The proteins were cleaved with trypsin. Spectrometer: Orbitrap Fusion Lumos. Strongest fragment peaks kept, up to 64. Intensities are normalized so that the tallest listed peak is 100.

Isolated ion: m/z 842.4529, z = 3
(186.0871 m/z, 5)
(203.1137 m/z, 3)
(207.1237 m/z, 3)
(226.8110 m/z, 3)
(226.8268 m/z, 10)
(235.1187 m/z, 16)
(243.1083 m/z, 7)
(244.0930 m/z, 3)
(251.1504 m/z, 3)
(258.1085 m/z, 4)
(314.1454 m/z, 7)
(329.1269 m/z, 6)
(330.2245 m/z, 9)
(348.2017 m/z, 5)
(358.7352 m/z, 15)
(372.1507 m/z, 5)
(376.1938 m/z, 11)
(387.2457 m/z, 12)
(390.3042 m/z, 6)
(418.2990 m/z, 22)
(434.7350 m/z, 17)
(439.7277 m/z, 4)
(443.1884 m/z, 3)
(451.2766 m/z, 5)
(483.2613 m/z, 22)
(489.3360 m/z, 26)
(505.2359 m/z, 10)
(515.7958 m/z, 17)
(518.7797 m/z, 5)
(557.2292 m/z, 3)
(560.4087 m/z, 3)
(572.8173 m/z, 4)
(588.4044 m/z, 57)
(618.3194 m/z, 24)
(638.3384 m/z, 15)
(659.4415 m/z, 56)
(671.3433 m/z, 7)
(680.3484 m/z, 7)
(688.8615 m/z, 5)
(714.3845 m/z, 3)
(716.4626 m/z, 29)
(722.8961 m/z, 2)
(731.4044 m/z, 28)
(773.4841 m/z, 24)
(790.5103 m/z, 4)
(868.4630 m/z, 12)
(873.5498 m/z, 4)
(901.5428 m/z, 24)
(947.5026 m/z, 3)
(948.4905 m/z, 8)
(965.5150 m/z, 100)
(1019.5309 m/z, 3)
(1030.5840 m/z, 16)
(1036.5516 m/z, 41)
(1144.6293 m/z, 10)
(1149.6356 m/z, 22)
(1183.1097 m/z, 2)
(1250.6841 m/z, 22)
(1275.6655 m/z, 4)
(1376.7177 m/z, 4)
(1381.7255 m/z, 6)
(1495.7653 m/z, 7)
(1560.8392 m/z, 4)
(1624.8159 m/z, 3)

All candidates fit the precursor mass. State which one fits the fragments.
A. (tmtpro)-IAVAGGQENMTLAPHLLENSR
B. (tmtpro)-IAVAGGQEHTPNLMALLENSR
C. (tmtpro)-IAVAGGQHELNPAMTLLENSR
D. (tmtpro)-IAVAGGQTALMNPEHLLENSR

(tmtpro)-IAVAGGQENMTLAPHLLENSR, labeled A. Count the b and y ions that match: 27 for A, 14 for B, 12 for C and 14 for D.

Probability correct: 99%
Marked peaks:
m/z 186.0871: int(GQ)
m/z 207.1237: int(PH-CO)
m/z 235.1187: int(PH)
m/z 243.1083: int(GGQ)
m/z 244.0930: int(EN)
m/z 251.1504: int(HL)
m/z 258.1085: int(QE)
m/z 314.1454: int(AGGQ)
m/z 348.2017: int(PHL)
m/z 372.1507: int(QEN)
m/z 376.1938: y3
m/z 390.3042: a1
m/z 418.2990: b1
m/z 434.7350: y7^2
m/z 483.2613: y8^2
m/z 489.3360: b2
m/z 505.2359: y4
m/z 518.7797: y9^2
m/z 560.4087: a3
m/z 588.4044: b3
m/z 618.3194: y5
m/z 659.4415: b4
m/z 714.3845: y6-NH3
m/z 716.4626: b5
m/z 731.4044: y6
m/z 773.4841: b6
m/z 868.4630: y7
m/z 873.5498: a7
m/z 901.5428: b7
m/z 947.5026: y8-H2O
m/z 948.4905: y8-NH3
m/z 965.5150: y8
m/z 1019.5309: y9-NH3
m/z 1030.5840: b8
m/z 1036.5516: y9
m/z 1144.6293: b9
m/z 1149.6356: y10
m/z 1250.6841: y11
m/z 1275.6655: b10
m/z 1376.7177: b11
m/z 1381.7255: y12
m/z 1495.7653: y13
m/z 1560.8392: b13
m/z 1624.8159: y14